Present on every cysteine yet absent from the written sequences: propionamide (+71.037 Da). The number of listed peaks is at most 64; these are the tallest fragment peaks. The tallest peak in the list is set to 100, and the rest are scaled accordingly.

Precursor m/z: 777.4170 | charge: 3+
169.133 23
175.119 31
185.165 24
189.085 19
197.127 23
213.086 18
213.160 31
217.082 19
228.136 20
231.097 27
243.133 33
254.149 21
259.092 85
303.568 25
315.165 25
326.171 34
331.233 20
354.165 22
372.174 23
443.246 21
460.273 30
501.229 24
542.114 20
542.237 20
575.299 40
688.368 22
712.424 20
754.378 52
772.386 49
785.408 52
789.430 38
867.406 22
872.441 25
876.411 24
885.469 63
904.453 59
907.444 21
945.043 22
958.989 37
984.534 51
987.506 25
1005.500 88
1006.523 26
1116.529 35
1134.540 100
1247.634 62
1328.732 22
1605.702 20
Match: EEIFGPVLVVLETDTLDEAIK
Assignment confidence: 99%
Other contenders: none close
Molecular formula: C106H172N22O36
Theoretical neutral mass: 2329.2305 Da
Protein match: Methylmalonate-semialdehyde/malonate-semialdehyde dehydrogenase [acylating], mitochondrial (ALDH6A1, Q07536)
Position in protein: 418-438
Precursor neutral mass: 2329.229 Da
Assignments:
ion	m/z
y10	1134.540
y9	1005.500
b2	259.092
b8	885.469
y11	1247.634
y8	904.453
b7-H2O	754.378
b9	984.534
b7	772.386
y5	575.299
y7	789.430
y10-H2O	1116.529
EI internal	243.133
VL internal	213.160
y4	460.273
a2	231.097
y9-H2O	987.506
VL-CO internal	185.165
b4-H2O	501.229
PV internal	197.127
b3	372.174
PV-CO internal	169.133
b3-H2O	354.165
GPV internal	254.149
y4-NH3	443.246
y3	331.233
TD internal	217.082
TD-CO internal	189.085

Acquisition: In terms of species, the sample is from Bos taurus. Proteolysis: trypsin. Tandem mass spectra were obtained on Q Exactive HF.